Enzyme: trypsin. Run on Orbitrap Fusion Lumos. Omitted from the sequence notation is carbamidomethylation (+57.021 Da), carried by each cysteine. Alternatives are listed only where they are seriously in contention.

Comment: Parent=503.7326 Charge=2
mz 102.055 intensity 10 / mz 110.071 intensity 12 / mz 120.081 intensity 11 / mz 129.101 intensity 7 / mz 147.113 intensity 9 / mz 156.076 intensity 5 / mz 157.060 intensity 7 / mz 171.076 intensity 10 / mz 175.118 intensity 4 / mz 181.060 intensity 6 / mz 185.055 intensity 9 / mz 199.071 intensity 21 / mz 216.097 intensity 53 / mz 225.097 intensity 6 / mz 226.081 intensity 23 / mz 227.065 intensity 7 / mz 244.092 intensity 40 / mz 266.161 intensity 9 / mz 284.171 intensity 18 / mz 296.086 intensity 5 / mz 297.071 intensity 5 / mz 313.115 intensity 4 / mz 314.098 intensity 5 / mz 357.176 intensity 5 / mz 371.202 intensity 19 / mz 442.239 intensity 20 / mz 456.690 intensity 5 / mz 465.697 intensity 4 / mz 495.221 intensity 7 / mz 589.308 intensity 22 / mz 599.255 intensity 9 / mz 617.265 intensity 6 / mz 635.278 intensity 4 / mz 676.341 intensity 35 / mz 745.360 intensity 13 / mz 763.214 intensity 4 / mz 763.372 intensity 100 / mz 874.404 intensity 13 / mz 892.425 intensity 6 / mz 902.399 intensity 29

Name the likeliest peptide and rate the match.
1. NESSFASHK, 99%

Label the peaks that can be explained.
147.113: y1; 284.171: y2; 371.202: y3; 442.239: y4; 589.308: y5; 676.341: y6; 763.372: y7; 244.092: b2; 129.101: y1-H2O; 266.161: y2-H2O; 745.360: y7-H2O; 874.404: y8-H2O; 226.081: b2-H2O; 227.065: b2-NH3; 313.115: b3-H2O; 314.098: b3-NH3; 216.097: a2; 495.221: p-NH3²⁺; 225.097: int SH; 102.055: Imm-E; 110.071: Imm-H; 120.081: Imm-F

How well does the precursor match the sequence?
Since the calculated m/z is 503.7331, the error works out to -0.9 ppm.

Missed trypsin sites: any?
None were missed.